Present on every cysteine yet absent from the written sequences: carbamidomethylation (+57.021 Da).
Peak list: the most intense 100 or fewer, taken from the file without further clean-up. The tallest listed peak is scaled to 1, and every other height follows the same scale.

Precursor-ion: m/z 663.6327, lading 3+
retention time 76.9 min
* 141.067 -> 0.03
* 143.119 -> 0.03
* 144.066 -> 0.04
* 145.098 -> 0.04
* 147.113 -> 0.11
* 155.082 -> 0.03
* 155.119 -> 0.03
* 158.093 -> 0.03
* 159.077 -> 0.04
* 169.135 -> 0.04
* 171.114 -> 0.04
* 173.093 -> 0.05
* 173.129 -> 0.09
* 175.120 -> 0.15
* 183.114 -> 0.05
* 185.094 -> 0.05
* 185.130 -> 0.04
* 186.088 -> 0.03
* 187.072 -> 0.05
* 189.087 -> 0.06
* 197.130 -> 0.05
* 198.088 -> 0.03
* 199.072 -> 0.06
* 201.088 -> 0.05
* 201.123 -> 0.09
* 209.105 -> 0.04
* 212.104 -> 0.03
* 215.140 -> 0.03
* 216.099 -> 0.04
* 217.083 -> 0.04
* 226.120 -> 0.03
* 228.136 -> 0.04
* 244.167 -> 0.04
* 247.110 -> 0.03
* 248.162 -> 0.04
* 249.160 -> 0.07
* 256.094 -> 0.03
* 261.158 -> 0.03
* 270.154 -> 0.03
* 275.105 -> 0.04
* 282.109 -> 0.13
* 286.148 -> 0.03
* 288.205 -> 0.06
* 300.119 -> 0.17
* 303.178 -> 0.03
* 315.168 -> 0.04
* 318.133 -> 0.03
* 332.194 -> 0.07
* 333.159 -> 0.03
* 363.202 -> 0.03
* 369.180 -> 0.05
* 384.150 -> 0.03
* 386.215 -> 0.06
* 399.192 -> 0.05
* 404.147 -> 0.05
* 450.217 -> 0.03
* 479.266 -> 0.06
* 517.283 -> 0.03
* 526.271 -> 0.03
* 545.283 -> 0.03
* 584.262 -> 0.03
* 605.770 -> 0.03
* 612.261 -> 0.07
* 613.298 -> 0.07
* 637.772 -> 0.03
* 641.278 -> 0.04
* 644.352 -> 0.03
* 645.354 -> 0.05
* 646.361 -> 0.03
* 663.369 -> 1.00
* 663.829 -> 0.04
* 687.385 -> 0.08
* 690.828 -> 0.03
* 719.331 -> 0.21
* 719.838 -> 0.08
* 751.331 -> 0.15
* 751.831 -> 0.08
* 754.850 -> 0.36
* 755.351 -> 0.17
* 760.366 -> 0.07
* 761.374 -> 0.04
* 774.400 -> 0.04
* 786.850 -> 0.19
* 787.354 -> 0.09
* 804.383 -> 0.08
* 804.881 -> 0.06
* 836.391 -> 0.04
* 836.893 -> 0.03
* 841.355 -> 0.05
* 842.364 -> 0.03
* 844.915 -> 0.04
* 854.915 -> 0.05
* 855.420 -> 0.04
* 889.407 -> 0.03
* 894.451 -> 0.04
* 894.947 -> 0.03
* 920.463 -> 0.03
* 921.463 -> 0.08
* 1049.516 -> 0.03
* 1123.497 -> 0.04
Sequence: DTTVAGAVTQ(deam)CYRDM(ox)GAR, good, 85%; else something unlisted, speculative, 15%
Modified residues: deamidation on Q10 and oxidation on M15
Monoisotopic mass: 1987.8728 Da
Mass error: +1.8 ppm
Cleavages seen: 8 of 17
Source protein: Large ribosomal subunit protein eL20 (rpl-18A, O44480)
Precursor neutral mass: 1987.876 Da
Assigned peaks:
m/z 158.093: y1-NH3
m/z 175.120: y1
m/z 189.087: a2
m/z 199.072: b2-H2O
m/z 217.083: b2
m/z 228.136: int. VAG
m/z 286.148: y3-NH3
m/z 300.119: b3-H2O
m/z 303.178: y3
m/z 318.133: b3
m/z 386.215: y4-CH4SO
m/z 399.192: b4-H2O
m/z 450.217: y4
m/z 605.770: y10-CH4SO^2
m/z 637.772: y10^2
m/z 719.331: y13-CH4SO^2
m/z 719.838: y13-CH4SO^2 iso1
m/z 751.331: y13^2
m/z 751.831: y13^2 iso1
m/z 754.850: y14-CH4SO^2
m/z 755.351: y14-CH4SO^2 iso1
m/z 786.850: y14^2
m/z 787.354: y14^2 iso1
m/z 804.383: y15-CH4SO^2
m/z 804.881: y15-CH4SO^2 iso1
m/z 836.391: y15^2
m/z 836.893: y15^2 iso1

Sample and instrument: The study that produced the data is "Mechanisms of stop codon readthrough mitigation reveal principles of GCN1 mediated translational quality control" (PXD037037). Species in the dataset: Caenorhabditis elegans and Homo sapiens. enzyme=trypsin. Spectra were acquired by HCD fragmentation; the instrument was Q Exactive HF.